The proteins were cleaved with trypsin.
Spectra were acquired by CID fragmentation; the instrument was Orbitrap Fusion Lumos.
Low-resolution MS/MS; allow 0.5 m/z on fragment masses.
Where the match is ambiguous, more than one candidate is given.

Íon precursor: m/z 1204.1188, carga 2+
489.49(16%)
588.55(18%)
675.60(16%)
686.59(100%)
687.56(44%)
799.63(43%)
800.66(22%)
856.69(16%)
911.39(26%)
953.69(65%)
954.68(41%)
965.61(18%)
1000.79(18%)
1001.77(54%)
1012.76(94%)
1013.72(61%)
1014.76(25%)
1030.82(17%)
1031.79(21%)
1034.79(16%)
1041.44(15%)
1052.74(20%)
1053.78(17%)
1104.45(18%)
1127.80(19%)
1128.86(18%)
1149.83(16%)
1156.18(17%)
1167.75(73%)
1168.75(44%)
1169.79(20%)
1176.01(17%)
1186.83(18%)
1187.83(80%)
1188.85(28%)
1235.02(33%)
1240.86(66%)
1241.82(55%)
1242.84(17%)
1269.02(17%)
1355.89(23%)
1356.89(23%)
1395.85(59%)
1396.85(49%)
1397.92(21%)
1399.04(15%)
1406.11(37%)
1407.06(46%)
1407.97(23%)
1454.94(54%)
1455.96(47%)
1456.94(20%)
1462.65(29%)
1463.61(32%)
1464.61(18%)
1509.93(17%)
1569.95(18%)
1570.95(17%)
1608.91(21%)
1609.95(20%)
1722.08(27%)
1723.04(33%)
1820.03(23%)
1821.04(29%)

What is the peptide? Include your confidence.
[TMT6plex]-SATVSYDVDLDNVLPEWVR
Chance of being right: 0.99

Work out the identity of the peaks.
[(686.59, "y5"), (799.63, "y6"), (1012.76, "y8"), (1127.80, "y9"), (1240.86, "y10"), (1355.89, "y11"), (1454.94, "y12"), (1569.95, "y13"), (1820.03, "y15"), (489.49, "b3"), (588.55, "b4"), (675.60, "b5"), (953.69, "b7"), (1052.74, "b8"), (1167.75, "b9"), (1395.85, "b11"), (1509.93, "b12"), (1608.91, "b13"), (1722.08, "b14"), (1034.79, "b8-H2O"), (1149.83, "b9-H2O"), (687.56, "y5 iso1"), (800.66, "y6 iso1"), (954.68, "b7 iso1"), (1013.72, "y8 iso1"), (1168.75, "b9 iso1"), (1241.82, "y10 iso1"), (1356.89, "y11 iso1"), (1396.85, "b11 iso1"), (1455.96, "y12 iso1"), (1570.95, "y13 iso1"), (1609.95, "b13 iso1"), (1723.04, "b14 iso1"), (1821.04, "y15 iso1")]

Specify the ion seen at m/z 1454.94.
m/z 1454.94 represents y12, namely the last 12 residues (VDLDNVLPEWVR), charge 1+.

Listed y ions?
y5, y6, y8, y9, y10, y11, y12, y13 and y15.

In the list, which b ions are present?
b3, b4, b5, b7, b8, b9, b11, b12, b13 and b14.

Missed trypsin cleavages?
No missed cleavages.